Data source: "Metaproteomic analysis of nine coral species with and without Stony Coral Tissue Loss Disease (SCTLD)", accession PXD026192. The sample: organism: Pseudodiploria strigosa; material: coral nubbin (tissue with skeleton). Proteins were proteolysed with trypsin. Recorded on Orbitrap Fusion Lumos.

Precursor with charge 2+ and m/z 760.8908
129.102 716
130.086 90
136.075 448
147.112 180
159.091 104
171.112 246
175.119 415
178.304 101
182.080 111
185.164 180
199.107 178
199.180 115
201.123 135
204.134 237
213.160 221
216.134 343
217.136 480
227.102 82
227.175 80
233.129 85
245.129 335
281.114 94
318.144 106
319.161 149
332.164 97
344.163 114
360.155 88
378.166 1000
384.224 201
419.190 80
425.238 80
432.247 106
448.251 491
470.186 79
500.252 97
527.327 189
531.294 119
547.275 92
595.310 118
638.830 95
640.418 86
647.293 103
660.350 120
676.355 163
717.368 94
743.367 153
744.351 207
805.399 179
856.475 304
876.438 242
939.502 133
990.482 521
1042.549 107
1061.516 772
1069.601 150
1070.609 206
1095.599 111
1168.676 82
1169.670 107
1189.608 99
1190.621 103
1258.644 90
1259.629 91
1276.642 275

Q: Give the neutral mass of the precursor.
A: Mass (neutral) 1519.767 Da, computed as (m/z − 1.00728) × 2.

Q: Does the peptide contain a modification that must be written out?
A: Modifications to report: none.

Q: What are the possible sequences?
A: MLSKANAEALMWR
Confidence: confident, 99%
Other contenders: none in contention

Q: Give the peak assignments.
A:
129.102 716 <?>
130.086 90 <?>
136.075 448 <?>
147.112 180 <?>
159.091 104 <immonium W>
171.112 246 <?>
175.119 415 <y1>
178.304 101 <?>
182.080 111 <?>
185.164 180 <?>
199.107 178 <?>
199.180 115 <?>
201.123 135 <?>
204.134 237 <?>
213.160 221 <?>
216.134 343 <?>
217.136 480 <a2>
227.102 82 <?>
227.175 80 <?>
233.129 85 <?>
245.129 335 <b2>
281.114 94 <?>
318.144 106 <?>
319.161 149 <?>
332.164 97 <b3>
344.163 114 <?>
360.155 88 <?>
378.166 1000 <?>
384.224 201 <?>
419.190 80 <?>
425.238 80 <?>
432.247 106 <?>
448.251 491 <?>
470.186 79 <?>
500.252 97 <?>
527.327 189 <?>
531.294 119 <b5>
547.275 92 <?>
595.310 118 <y10^2+>
638.830 95 <y11^2+>
640.418 86 <?>
647.293 103 <?>
660.350 120 <?>
676.355 163 <y5>
717.368 94 <?>
743.367 153 <?>
744.351 207 <?>
805.399 179 <y6>
856.475 304 <?>
876.438 242 <y7>
939.502 133 <?>
990.482 521 <y8>
1042.549 107 <?>
1061.516 772 <y9>
1069.601 150 <?>
1070.609 206 <?>
1095.599 111 <?>
1168.676 82 <?>
1169.670 107 <?>
1189.608 99 <y10>
1190.621 103 <y10 isotope>
1258.644 90 <y11-H2O>
1259.629 91 <y11-NH3>
1276.642 275 <y11>

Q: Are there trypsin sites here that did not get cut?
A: Total missed: 1 (after K4).

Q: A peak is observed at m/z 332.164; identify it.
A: m/z 332.164 is identified as b3, representing the first 3 residues (MLS), charge 1+.

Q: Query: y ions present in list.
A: y1, y5, y6, y7, y8, y9, y10 and y11.

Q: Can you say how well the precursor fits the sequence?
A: Theory gives m/z 760.8892; the error is then +2.0 ppm.